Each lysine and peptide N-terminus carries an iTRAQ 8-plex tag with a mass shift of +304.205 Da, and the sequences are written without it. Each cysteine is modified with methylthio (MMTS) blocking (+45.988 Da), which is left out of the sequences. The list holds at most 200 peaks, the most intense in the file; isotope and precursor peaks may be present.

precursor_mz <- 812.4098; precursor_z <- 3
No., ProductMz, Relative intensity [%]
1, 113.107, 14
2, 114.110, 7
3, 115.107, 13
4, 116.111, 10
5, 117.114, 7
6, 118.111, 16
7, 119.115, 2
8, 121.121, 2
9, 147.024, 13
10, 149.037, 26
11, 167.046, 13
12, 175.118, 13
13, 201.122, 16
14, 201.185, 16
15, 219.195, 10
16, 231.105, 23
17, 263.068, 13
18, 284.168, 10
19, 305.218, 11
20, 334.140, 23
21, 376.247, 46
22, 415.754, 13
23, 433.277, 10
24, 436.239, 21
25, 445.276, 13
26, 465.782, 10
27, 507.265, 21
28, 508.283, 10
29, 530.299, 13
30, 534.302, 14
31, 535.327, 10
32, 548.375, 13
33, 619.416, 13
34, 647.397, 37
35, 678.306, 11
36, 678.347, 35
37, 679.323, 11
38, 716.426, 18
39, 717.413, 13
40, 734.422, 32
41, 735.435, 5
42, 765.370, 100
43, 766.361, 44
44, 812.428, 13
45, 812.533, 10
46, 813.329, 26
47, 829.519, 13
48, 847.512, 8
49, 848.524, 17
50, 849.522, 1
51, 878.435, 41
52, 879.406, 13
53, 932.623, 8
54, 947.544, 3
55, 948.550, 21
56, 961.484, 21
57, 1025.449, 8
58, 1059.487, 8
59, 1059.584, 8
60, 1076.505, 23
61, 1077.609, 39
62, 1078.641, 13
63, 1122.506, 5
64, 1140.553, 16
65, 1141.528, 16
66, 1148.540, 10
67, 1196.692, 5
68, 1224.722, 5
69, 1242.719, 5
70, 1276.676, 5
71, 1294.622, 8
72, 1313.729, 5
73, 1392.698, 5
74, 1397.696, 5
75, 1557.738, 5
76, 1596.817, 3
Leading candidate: AGTLSITEFADM[+15.9949]LSGNAGGFR
Probability correct: 0.99
Not ruled out: n/a
Calculated mass: 2434.2105 Da
Explained intensity: 52%
Bond coverage: 12 of 20
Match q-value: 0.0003
Fragment ions: 113.11 is reporter ion, 114.11 is reporter ion, 115.11 is reporter ion, 116.11 is reporter ion, 117.11 is reporter ion, 118.11 is reporter ion, 119.12 is reporter ion, 121.12 is reporter ion, 175.12 is y_1, 201.12 is internal LS, 263.07 is internal DM[+15.9949], 334.14 is internal FAD, 376.25 is b_1, 433.28 is b_2, 436.24 is y_4, 507.27 is y_5, 647.40 is b_4, 716.43 is b_5-H2O, 734.42 is b_5, 765.37 is y_8, 829.52 is b_6-H2O, 847.51 is b_6, 878.44 is y_9, 948.55 is b_7, 961.48 is y_10-CH4SO, 1059.58 is b_8-H2O, 1076.51 is y_11-CH4SO, 1077.61 is b_8, 1122.51 is y_11-H2O, 1392.70 is b_11-H2O, 1557.74 is b_12

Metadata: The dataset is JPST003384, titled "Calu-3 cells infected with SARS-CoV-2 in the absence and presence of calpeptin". The sample originates from Homo sapiens. Sample conditions: strain: Calu-3; material: cells. Digestion of the proteins employed trypsin. Acquired on TripleTOF 5600.